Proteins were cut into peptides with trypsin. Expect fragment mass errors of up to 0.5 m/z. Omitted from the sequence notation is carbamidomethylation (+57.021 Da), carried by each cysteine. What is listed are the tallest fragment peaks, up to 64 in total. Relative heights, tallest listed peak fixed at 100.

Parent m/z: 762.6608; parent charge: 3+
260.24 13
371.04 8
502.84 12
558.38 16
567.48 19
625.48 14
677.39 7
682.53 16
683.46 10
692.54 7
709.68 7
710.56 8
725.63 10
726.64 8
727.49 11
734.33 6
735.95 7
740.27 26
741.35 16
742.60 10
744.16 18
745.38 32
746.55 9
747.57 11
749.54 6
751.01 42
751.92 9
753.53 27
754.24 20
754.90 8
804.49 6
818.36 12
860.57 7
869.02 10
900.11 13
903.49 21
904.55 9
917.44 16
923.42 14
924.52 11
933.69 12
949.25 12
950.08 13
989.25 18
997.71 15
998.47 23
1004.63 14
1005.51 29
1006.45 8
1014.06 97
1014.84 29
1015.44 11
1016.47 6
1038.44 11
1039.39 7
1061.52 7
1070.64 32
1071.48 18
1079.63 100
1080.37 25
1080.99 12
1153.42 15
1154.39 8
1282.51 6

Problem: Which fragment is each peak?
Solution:
* 260.24 = y2
* 502.84 = y8 2+
* 558.38 = y9-H2O 2+
* 567.48 = y9 2+
* 625.48 = y5
* 682.53 = y11 2+
* 692.54 = b11 2+
* 740.27 = y12 2+ or y6
* 804.49 = y13 2+
* 869.02 = y14 2+
* 900.11 = b14 2+
* 903.49 = y7
* 904.55 = y7 isotope
* 923.42 = b7
* 924.52 = b7 isotope
* 933.69 = y15 2+
* 949.25 = b15 2+
* 1004.63 = y8
* 1014.06 = b16 2+
* 1038.44 = b8
* 1039.39 = b8 isotope
* 1061.52 = b17-H2O 2+
* 1070.64 = b17 2+
* 1079.63 = y17 2+
* 1153.42 = b9
* 1154.39 = b9 isotope
* 1282.51 = b10

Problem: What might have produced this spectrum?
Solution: KYEEEEDDDETYDHVELK
Match confidence: 90%